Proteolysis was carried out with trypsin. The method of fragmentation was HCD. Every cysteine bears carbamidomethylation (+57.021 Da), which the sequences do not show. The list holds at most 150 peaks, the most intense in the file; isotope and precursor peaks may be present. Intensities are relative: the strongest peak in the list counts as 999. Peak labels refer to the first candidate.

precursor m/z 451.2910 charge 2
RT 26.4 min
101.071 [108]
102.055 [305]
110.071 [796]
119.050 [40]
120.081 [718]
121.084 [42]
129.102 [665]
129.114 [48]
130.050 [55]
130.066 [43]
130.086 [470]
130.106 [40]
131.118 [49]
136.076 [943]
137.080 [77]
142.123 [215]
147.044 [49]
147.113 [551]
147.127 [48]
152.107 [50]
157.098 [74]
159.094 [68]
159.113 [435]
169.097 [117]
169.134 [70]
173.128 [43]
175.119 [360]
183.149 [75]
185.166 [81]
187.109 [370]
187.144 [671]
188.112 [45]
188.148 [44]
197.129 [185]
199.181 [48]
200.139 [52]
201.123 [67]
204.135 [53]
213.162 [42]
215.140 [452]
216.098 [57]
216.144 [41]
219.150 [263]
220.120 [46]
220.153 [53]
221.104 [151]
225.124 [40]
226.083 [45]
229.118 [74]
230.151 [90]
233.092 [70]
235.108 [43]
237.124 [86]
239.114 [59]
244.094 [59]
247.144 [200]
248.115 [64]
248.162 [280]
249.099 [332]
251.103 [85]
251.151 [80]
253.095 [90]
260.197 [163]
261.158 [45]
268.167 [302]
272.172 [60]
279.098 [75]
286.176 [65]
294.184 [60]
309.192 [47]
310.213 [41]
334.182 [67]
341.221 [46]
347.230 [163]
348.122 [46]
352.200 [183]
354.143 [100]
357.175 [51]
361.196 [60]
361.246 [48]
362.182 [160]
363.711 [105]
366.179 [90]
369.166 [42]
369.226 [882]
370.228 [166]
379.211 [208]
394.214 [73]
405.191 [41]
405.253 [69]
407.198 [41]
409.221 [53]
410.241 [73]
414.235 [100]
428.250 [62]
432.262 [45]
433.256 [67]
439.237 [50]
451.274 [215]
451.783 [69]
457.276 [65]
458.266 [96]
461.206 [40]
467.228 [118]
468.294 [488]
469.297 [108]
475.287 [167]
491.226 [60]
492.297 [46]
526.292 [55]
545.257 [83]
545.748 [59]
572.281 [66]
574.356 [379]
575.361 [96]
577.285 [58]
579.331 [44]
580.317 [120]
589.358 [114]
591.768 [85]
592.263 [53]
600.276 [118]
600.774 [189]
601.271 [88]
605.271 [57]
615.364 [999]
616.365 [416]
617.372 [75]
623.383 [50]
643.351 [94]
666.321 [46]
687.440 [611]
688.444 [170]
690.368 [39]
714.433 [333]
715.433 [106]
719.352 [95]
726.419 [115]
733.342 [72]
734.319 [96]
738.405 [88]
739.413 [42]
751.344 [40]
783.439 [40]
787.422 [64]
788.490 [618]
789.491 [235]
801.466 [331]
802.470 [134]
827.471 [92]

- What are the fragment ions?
  147.113 = y1; 260.197 = y2; 347.230 = y3; 475.287 = y4; 574.356 = y5; 687.440 = y6; 788.490 = y7; 215.140 = b2; 129.102 = y1-H2O; 130.086 = y1-NH3; 457.276 = y4-H2O; 458.266 = y4-NH3; 197.129 = b2-H2O; 310.213 = b3-H2O; 187.144 = a2; 341.221 = internal IVQ; 428.250 = internal IVQS; 101.071 = Q immonium; 188.148 = a2+i; 216.144 = b2+i; 575.361 = y5+i; 688.444 = y6+i; 789.491 = y7+i

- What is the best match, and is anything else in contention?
  - ITIVQSLK	confident, 99%
Probable second peptide in the scan: VSVFVPPR [z=2] - 175.119 = y1; 187.109 = b2; 272.172 = y2; 286.176 = b3; 369.226 = y3; 468.294 = y4; 615.364 = y5; 714.433 = y6; 726.419 = b7; 801.466 = y7